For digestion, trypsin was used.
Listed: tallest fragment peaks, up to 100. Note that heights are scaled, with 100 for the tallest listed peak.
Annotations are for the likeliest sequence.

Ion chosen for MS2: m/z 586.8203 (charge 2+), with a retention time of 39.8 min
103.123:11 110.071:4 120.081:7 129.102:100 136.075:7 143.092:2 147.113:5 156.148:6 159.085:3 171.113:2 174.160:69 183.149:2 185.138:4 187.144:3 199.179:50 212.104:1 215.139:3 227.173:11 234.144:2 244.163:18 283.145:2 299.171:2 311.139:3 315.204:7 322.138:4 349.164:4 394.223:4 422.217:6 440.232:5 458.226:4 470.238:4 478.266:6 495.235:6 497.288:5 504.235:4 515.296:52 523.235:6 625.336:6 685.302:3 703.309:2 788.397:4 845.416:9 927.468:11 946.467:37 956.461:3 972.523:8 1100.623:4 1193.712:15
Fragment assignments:
  129.10 y1-H2O
  199.18 a2
  946.47 y8
  244.16 y2
  227.17 b2
  845.42 y7
  120.08 immonium F
  136.08 immonium Y
  315.20 y3
  478.27 y4
  625.34 y5
  147.11 y1
  322.14 int. TGY
  788.40 y6
Best hit: LITGYFYAPK (confidence 0.99)
Theoretical neutral mass: 1171.6277 Da
Precursor mass error: -1.4 ppm
Explained intensity: 50%
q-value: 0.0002
Neutral mass: 1171.626 Da
Cleavage: one end was not made by the enzyme